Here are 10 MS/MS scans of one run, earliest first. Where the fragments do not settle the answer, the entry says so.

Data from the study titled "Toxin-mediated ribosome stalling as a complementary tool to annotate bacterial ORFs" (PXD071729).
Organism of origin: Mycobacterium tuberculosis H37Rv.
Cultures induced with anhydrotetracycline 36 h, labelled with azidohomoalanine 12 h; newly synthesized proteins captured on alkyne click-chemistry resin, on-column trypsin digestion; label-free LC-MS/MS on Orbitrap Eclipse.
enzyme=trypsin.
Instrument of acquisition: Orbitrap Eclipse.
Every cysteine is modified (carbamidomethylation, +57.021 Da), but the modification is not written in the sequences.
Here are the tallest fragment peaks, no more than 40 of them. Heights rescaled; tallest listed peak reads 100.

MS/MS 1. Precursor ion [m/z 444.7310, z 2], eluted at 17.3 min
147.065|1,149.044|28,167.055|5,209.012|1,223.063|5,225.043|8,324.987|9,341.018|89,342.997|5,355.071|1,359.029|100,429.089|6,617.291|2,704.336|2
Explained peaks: y7 at 704.336
Peptide: IANGGTAER (confidence 0.60)

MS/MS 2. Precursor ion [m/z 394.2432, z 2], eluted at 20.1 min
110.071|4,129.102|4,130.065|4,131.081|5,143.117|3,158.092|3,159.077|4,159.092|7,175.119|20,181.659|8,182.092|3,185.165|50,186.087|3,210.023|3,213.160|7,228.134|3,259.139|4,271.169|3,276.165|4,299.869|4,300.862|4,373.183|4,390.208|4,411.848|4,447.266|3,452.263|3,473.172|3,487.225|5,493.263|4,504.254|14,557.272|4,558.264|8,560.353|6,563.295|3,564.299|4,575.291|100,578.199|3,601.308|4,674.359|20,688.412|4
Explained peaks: y1 +R at 175.119, y4 +SGK at 447.266, y5 +L at 560.353, y6 +Q at 688.412, b2 +VQ at 228.134, y1-NH3 at 158.092
Peptide: VQLSGKR (confidence 0.90)
PTMs: none
Intensity explained: 11%
Backbone bonds with an ion: 4 of 6
Protein match: Conserved protein (Rv3755c, O86358)
Order not shown by the fragments: S4-K6

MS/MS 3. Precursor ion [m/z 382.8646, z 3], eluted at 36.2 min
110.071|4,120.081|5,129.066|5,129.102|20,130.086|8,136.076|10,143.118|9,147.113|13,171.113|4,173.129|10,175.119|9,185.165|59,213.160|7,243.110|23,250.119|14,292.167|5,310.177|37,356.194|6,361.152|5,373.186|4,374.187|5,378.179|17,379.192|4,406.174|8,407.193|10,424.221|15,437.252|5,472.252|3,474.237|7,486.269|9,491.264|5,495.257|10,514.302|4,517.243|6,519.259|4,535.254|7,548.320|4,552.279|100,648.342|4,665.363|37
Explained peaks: y1 +K at 147.113, y4 +WSK at 548.320, y5^2+ +A at 310.177, y1-H2O at 129.102, y1-NH3 at 130.086, a2 at 173.129
Peptide: TVDDPAWSKK (confidence 0.90)
PTMs: none
Intensity explained: 18%
Backbone bonds with an ion: 3 of 9
Protein match: Trehalose monomycolate exporter MmpL3 (mmpL3, P9WJV5)
Order not shown by the fragments: T1-P5, W7-K9
Looks chimeric with: VLGANYK, charge 2, m/z 382.72; its peaks: b2 at 213.160, y3 at 424.221, y4 at 495.257, y5 at 552.279, y6 at 665.363

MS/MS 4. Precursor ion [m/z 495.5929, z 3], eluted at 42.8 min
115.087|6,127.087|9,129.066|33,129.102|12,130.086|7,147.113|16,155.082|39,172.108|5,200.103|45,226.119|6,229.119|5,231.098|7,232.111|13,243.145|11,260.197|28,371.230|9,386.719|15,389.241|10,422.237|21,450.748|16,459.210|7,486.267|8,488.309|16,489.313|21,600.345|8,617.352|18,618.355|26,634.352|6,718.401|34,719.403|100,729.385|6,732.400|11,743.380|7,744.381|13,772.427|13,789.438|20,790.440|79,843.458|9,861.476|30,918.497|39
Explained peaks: y8 at 732.400, a2 at 232.111
Peptide: CVVVSAHSAGVTAAR (confidence 0.60)
Looks chimeric with: AGAATEVELK, charge 2, m/z 494.77; its peaks: b2 at 129.066, y1 at 147.113, b3 at 200.103, y2 at 260.197, y3 at 389.241, y4 at 488.309, y5 at 617.352, y6 at 718.401, y7 at 789.438

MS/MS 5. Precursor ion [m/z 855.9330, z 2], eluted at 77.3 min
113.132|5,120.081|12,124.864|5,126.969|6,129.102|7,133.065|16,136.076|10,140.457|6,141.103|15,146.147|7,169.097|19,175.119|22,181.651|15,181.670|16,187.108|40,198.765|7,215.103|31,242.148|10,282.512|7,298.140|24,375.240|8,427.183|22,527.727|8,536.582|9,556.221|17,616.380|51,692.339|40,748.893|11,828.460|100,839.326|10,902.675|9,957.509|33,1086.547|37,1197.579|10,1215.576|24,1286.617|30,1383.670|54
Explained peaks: y1 +R at 175.119, y3 +TV at 375.240, y6 +GAL at 616.380, y8 +PD at 828.460, y9 +E at 957.509, y10 +E at 1086.547, y11 +E at 1215.576, y12 +A at 1286.617, y13 +P at 1383.670, y13^2+ at 692.339, y14^2+ +L at 748.893, b2 +DV at 215.103, y11-H2O at 1197.579, a2 at 187.108, internal PA-CO at 141.103, internal PA at 169.097, internal GAL at 242.148, internal PAE at 298.140, internal PAEE at 427.183
Peptide: DVLPAEEEPDGALTVR (confidence 0.99)
PTMs: none
Intensity explained: 77%
Backbone bonds with an ion: 10 of 15
Protein match: Uncharacterized protein (Rv2360c, O05838)
Order not shown by the fragments: D1-V2, P9-D10, G11-L13, T14-V15

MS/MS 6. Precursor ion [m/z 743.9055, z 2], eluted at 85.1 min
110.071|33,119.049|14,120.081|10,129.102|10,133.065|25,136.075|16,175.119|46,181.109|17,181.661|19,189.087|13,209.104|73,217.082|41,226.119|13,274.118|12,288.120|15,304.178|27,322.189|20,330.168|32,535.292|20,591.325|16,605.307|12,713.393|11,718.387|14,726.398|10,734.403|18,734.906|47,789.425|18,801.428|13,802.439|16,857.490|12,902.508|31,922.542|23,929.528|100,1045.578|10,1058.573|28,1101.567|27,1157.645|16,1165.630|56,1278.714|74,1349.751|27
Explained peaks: y1 +R at 175.119, y8 at 922.542, y11 +GAD at 1165.630, y12 +I at 1278.714, y13 +A at 1349.751, b2 +HA at 209.104, b3 +I at 322.189, b3-H2O at 304.178, a2 at 181.109, precursor-H2O^2+ at 734.906, internal DT-CO at 189.087, internal DT at 217.082, internal ADT at 288.120, internal DTL at 330.168, immonium H at 110.071, immonium Y at 136.075
Peptide: HAIGADTLGYISLR (confidence 0.90)
PTMs: none
Intensity explained: 54%
Backbone bonds with an ion: 5 of 13
Protein match: Amidophosphoribosyltransferase (purF, P9WHQ7)
Order not shown by the fragments: G4-D6, T7-L13

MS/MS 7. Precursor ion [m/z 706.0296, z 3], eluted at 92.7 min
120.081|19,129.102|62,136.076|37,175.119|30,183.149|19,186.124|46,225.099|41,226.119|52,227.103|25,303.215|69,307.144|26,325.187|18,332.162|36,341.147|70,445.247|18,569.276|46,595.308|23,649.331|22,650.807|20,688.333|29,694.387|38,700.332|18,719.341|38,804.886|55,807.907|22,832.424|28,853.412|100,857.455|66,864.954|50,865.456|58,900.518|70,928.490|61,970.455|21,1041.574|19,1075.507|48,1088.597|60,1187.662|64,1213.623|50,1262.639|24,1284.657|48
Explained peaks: y1 +R at 175.119, y2 +K at 303.215, y5 +YLD at 694.387, y6 +Y at 857.455, y7 +A at 928.490, y8 +L at 1041.574, y10 +GD at 1213.623, y11 +A at 1284.657, y15^2+ at 864.954, b7 at 719.341, b8 +I at 832.424, b11 +AGD at 1075.507, y14-NH3^2+ at 807.907, internal PAY at 332.162, internal PAYI at 445.247, immonium Y at 136.076, y15^2+ isotope at 865.456
Peptide: SDGKPAYIAGDLAYYLDKR (confidence 0.99)
PTMs: none
Intensity explained: 44%
Backbone bonds with an ion: 10 of 18
Protein match: Arginine--tRNA ligase (argS, P9WFW5)
Order not shown by the fragments: S1-K4, P5-Y7, G10-D11, Y15-D17

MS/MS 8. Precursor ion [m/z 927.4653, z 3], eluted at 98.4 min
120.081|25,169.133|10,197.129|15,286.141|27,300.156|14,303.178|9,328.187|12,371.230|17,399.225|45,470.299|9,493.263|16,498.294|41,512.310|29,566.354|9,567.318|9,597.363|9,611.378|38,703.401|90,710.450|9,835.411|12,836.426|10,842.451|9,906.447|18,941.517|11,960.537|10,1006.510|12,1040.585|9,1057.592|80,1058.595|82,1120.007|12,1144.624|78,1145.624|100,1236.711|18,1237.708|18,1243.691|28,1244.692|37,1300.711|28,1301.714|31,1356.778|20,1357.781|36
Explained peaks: y3 +AGR at 303.178, y8 at 835.411, y9 +A at 906.447, y13 at 1300.711, y9-CH4SO at 842.451, y10-CH4SO at 941.517, y11-CH4SO at 1040.585, y13-CH4SO at 1236.711, immonium F at 120.081, y13-CH4SO isotope at 1237.708, y13 isotope at 1301.714
Peptide: FDVDLSTADGSGTTIPVVVANM[Oxidation]TAVAGR (confidence 0.60)

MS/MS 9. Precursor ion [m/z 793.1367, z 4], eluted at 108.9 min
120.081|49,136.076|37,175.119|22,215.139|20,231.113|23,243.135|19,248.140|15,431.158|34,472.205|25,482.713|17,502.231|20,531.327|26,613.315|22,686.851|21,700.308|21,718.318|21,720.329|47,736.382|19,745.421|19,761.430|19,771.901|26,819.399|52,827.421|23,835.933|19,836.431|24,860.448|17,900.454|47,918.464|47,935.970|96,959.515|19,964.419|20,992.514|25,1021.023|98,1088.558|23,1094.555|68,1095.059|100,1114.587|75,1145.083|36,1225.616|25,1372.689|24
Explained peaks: y1 +R at 175.119, y4 +KID at 531.327, y6 +VD at 745.421, y7 +D at 860.448, y8 +V at 959.515, y9 +E at 1088.558, y10 +H at 1225.616, y10^2+ at 613.315, y11 +F at 1372.689, y11^2+ at 686.851, y12^2+ +V at 736.382, y13^2+ +A at 771.901, y14^2+ +Q at 835.933, y15^2+ +E at 900.454, y16^2+ +A at 935.970, y17^2+ +L at 992.514, y18^2+ +G at 1021.023, y19^2+ +F at 1094.555, y20^2+ +T at 1145.083, b7 at 718.318, y14-NH3^2+ at 827.421, b4-NH3 at 431.158, b7-H2O at 700.308, b9-H2O at 964.419, a2 at 248.140, immonium F at 120.081, immonium Y at 136.076, y14^2+ isotope at 836.431, y19^2+ isotope at 1095.059
Peptide: QFDGVGNYTFGLAEQAVFHEVDVDKIDR (confidence 0.99)
PTMs: none
Intensity explained: 73%
Backbone bonds with an ion: 18 of 27
Protein match: Large ribosomal subunit protein uL5 (rplE, P9WH83)
Order not shown by the fragments: Q1-N7, V23-D24, K25-D27

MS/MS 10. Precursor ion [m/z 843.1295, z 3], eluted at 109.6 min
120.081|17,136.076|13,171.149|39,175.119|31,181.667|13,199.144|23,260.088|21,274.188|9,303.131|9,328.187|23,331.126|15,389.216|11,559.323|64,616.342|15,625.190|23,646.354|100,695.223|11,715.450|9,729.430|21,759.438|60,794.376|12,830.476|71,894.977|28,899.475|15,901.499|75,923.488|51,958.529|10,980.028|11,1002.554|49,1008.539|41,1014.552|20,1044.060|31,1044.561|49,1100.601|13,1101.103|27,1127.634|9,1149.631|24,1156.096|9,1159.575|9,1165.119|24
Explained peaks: y1 +R at 175.119, y2 +V at 274.188, y5 +ADV at 559.323, y6 +G at 616.342, y7 +L at 729.430, y10 +LGD at 1014.552, y18^2+ at 894.977, y19^2+ +G at 923.488, y20^2+ +I at 980.028, y21^2+ +G at 1008.539, y22^2+ +A at 1044.060, y23^2+ +L at 1100.601, y24^2+ +E at 1165.119, b2 +VV at 199.144, b3 +E at 328.187, a2 at 171.149, y22^2+ isotope at 1044.561, y23^2+ isotope at 1101.103
Peptide: VVELAGIGPGPHAAMILGDLGADVVR (confidence 0.99)
PTMs: none
Intensity explained: 47%
Backbone bonds with an ion: 13 of 25
Protein match: Alpha-methylacyl-CoA racemase (mcr, O06543)
Order not shown by the fragments: P9-I16, L17-D19, A22-V24